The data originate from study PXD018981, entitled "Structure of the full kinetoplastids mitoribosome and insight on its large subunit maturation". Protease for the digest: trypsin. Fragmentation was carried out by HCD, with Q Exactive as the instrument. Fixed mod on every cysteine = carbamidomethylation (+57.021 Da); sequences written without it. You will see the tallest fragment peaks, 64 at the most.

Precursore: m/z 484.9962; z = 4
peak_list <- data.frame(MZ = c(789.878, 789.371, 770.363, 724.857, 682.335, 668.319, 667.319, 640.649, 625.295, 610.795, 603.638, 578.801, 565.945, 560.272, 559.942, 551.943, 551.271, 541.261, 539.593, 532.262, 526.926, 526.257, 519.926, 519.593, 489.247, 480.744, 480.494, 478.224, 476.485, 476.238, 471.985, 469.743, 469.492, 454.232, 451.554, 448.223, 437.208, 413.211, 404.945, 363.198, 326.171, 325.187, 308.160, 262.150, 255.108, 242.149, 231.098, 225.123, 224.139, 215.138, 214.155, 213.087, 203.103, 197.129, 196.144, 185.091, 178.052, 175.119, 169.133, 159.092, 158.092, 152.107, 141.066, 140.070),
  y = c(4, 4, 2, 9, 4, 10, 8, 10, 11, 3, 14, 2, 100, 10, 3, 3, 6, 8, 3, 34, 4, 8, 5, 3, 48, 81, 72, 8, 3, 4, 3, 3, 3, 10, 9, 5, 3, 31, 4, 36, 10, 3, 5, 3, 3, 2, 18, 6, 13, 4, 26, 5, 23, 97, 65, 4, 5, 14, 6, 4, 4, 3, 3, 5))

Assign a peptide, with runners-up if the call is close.
1. QITEIDRWNRFDTSR, 99%

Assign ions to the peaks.
175.119,y1
262.150,y2
363.198,y3
478.224,y4
625.295,y5
448.223,y7++
541.261,y8++
413.211,y9+++
451.554,y10+++
489.247,y11+++
532.262,y12+++
565.945,y13+++
603.638,y14+++
242.149,b2
158.092,y1-NH3
610.795,y9-NH3++
668.319,y10-NH3++
724.857,y11-NH3++
789.371,y12-NH3++
224.139,b2-H2O
225.123,b2-NH3
325.187,b3-H2O
326.171,b3-NH3
454.232,b4-H2O
682.335,b6-H2O
214.155,a2
480.494,parent-H2O++++
480.744,parent-NH3++++
197.129,internal IT-H2O
203.103,internal TE-CO
213.087,internal TE-H2O
215.138,internal IT
231.098,internal TE
159.092,imm(W)
789.878,y12-NH3++ isotope

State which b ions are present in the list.
b2.